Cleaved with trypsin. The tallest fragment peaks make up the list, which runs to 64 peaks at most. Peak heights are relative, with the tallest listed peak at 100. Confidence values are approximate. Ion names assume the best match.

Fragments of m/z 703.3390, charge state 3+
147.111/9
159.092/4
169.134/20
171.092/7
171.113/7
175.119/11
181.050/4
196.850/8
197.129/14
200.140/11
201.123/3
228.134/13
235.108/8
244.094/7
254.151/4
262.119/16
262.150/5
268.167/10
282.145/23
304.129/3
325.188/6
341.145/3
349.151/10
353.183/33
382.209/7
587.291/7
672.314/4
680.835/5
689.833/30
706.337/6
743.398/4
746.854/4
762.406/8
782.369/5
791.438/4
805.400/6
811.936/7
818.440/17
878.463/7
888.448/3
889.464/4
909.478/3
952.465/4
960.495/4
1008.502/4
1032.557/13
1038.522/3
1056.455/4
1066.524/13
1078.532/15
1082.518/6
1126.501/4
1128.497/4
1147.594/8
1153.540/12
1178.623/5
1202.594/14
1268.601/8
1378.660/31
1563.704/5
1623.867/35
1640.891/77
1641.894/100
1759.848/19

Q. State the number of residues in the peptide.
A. The peptide is 19 residues long.

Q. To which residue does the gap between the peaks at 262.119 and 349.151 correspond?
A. The residue matching the gap of 87.032 is serine (S), residue mass 87.032.

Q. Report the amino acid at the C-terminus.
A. Lysine [K].

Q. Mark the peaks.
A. y1+ +K at 147.111, y6+ at 762.406, y7+ +F at 909.478, y8+ +E at 1038.522, y9+ +D at 1153.540, y11+ +PQ at 1378.660, y11++ at 689.833, y12++ +N at 746.854, y13++ +A at 782.369, y15+ +PV at 1759.848, b3+ +GGF at 262.119, b4+ +S at 349.151, y11-H2O++ at 680.835, internal PQD at 341.145, internal PVAN at 382.209

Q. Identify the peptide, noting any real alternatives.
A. GGFSPVANPQDEFHTYTIK
Reliability: high
Alternative assignments: none close

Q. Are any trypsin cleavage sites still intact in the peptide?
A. No site was missed.

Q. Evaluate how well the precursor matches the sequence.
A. Using the theoretical m/z of 703.3410, one obtains an error of -2.8 ppm.

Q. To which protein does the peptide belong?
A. Crh-like protein (SMACR_07003, A0A8S8ZU60), residues 147 to 165.